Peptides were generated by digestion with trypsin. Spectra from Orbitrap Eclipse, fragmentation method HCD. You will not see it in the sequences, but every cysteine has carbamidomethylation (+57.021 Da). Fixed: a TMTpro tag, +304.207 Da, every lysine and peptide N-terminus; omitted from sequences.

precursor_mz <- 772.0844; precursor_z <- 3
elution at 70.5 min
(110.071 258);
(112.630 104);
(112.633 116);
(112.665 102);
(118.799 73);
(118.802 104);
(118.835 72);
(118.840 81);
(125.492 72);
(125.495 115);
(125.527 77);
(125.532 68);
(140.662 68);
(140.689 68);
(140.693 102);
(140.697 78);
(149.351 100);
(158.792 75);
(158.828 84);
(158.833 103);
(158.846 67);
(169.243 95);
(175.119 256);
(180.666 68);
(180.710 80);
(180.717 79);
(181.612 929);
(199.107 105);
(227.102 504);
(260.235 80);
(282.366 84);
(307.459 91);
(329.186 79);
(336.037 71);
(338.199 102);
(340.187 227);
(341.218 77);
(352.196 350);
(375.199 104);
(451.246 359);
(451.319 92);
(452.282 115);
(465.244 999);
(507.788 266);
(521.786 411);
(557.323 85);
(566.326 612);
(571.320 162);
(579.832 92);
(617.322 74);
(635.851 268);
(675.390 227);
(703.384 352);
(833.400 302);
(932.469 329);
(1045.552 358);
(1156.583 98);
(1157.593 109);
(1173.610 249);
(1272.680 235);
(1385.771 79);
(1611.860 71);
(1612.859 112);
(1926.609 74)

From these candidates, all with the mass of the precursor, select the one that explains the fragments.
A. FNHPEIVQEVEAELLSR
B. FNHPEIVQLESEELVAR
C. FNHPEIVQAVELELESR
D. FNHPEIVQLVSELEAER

FNHPEIVQLVSELEAER, listed as D. Totals of matched b and y ions: 13 for A, 14 for B, 13 for C and 17 for D.

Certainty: high
Peaks accounted for: 465.24 = b5++ | 566.33 = b2 | 227.10 = internal-PE | 521.79 = b6++ | 1045.55 = y9 | 703.38 = b3 | 352.20 = b3++ | 932.47 = y8 | 833.40 = y7 | 110.07 = Imm-H | 175.12 = y1 | 1173.61 = y10 | 1272.68 = y11 | 675.39 = a3 | 340.19 = internal-PEI | 571.32 = b7++ | 452.28 = b1 | 1612.86 = y14 13C | 1157.59 = y10-NH3 13C | 199.11 = internal-PE-CO | 375.20 = y3 | 1156.58 = y10-NH3 | 1385.77 = y12 | 341.22 = internal-IVQ | 617.32 = y5 | 1611.86 = y14